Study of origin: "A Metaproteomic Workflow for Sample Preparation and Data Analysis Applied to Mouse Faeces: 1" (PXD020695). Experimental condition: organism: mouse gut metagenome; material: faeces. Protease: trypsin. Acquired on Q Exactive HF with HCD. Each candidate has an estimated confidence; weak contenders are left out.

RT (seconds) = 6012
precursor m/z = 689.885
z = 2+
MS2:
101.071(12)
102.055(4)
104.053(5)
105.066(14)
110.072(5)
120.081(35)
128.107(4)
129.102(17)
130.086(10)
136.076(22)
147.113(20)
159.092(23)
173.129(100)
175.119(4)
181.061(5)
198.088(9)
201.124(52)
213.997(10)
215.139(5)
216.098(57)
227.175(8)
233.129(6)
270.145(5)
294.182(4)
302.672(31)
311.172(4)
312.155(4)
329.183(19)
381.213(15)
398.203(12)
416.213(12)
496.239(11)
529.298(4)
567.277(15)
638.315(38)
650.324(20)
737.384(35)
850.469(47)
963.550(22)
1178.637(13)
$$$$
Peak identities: Imm-Q 101.071, Imm-F 120.081, y1-H2O 129.102, y1-NH3 130.086, y1 147.113, a2 173.129, internal SQ-H2O 198.088, b2 201.124, internal SQ 216.098, internal IL 227.175, b3-H2O 270.145, y2 294.182, internal ISQ-H2O 311.172, internal ISQ 329.183, y3 381.213, b4-H2O 398.203, b4 416.213, y4 496.239, b5 529.298, y5 567.277, y6 638.315, y7 737.384, y8 850.469, y9 963.550, y11 1178.637
Plausible peptides:
1. SISQILVAADSFK (firm)
Modified residues: none | Elemental formula: C62H103N15O20 | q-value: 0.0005 | Observed mass: 1377.755 Da